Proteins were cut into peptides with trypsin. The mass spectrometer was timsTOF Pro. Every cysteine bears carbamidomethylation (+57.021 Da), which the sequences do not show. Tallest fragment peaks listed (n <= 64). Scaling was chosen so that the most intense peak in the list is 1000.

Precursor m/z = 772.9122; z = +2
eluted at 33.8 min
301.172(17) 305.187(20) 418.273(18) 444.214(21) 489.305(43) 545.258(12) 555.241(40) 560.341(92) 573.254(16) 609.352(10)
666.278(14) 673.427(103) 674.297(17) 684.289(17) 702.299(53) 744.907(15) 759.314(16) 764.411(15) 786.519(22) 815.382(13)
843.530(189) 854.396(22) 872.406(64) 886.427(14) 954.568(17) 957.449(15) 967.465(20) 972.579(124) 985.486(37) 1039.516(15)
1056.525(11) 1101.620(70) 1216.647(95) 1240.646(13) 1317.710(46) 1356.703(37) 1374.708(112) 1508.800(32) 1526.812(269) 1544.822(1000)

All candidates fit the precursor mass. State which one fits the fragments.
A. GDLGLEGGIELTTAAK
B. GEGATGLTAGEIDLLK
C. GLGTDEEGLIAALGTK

C, that is, GLGTDEEGLIAALGTK. Totals of matched b and y ions: 0 for A, 1 for B and 20 for C.

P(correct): 99%
Peaks accounted for:
mz,ion
305.187,y3
418.273,y4
444.214,b5
489.305,y5
545.258,a6
555.241,b6-H2O
560.341,y6
573.254,b6
673.427,y7
684.289,b7-H2O
702.299,b7
759.314,b8
764.411,precursor-NH3++
786.519,y8
843.530,y9
854.396,b9-H2O
872.406,b9
954.568,y10-H2O
967.465,b10-H2O
972.579,y10
985.486,b10
1056.525,b11
1101.620,y11
1216.647,y12
1240.646,b13
1317.710,y13
1356.703,y14-H2O
1374.708,y14
1544.822,precursor